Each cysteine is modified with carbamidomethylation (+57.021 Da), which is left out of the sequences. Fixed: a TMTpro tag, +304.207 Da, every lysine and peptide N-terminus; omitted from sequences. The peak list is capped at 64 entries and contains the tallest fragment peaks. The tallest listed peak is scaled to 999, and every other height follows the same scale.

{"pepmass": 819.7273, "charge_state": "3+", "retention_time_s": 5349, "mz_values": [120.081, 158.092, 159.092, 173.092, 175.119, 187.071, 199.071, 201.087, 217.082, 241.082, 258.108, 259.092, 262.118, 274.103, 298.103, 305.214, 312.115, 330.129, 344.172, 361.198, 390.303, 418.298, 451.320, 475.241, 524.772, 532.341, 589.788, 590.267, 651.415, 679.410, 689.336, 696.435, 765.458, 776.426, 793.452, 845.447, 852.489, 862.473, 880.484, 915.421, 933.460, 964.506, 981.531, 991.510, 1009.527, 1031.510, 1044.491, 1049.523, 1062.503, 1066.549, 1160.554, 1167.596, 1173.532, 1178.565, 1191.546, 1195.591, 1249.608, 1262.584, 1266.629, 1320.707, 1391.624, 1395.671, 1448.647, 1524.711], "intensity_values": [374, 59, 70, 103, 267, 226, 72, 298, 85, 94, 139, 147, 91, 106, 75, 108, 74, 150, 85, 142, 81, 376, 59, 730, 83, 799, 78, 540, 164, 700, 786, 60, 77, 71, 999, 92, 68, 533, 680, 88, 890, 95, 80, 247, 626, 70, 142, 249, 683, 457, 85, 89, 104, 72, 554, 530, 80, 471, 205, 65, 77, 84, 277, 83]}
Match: LNFNSEGEAEELMVDNWR
Reliability: 0.99
PTMs: only the fixed ones
Precursor mass error: -0.1 ppm
Cleavages seen: 16 of 17
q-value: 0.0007
Species: Rattus norvegicus
Measured neutral mass: 2456.160 Da
Order taken from the database: L12-M13
Identified fragments: 120.08 -> Imm-F | 158.09 -> y1-NH3 | 159.09 -> Imm-W | 173.09 -> int(EA-CO) | 175.12 -> y1 | 187.07 -> int(EG) | 199.07 -> int(SE-H2O) | 201.09 -> int(EA) | 217.08 -> int(SE) | 241.08 -> int(EE-H2O) | 258.11 -> int(GEA) | 259.09 -> int(EE) | 262.12 -> int(NF) | 274.10 -> int(SEG) | 305.21 -> intact tag | 330.13 -> int(EAE) | 344.17 -> y2-NH3 | 361.20 -> y2 | 390.30 -> a1 | 418.30 -> b1 | 475.24 -> y3 | 532.34 -> b2 | 590.27 -> y4 | 651.42 -> a3 | 679.41 -> b3 | 689.34 -> y5 | 765.46 -> a4 | 776.43 -> b4-NH3 | 793.45 -> b4 | 852.49 -> a5 | 862.47 -> b5-H2O | 880.48 -> b5 | 933.46 -> y7 | 981.53 -> a6 | 991.51 -> b6-H2O | 1009.53 -> b6 | 1044.49 -> y8-H2O | 1049.52 -> b7-NH3 | 1062.50 -> y8 | 1066.55 -> b7 | 1167.60 -> a8 | 1173.53 -> y9-H2O | 1178.57 -> b8-NH3 | 1191.55 -> y9 | 1195.59 -> b8 | 1249.61 -> b9-NH3 | 1262.58 -> y10 | 1266.63 -> b9 | 1391.62 -> y11 | 1395.67 -> b10 | 1448.65 -> y12 | 1524.71 -> b11

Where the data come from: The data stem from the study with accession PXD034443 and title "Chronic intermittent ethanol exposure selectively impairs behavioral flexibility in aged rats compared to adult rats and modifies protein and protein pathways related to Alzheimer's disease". This one is from Rattus norvegicus. Sample conditions: material: hippocampus; time: aged (70 weeks old at start); tmt mix: ethanol gavage and water gavage rats; fraction: 18. The protein sample was treated with trypsin for digestion. Acquisition instrument: Q Exactive HF.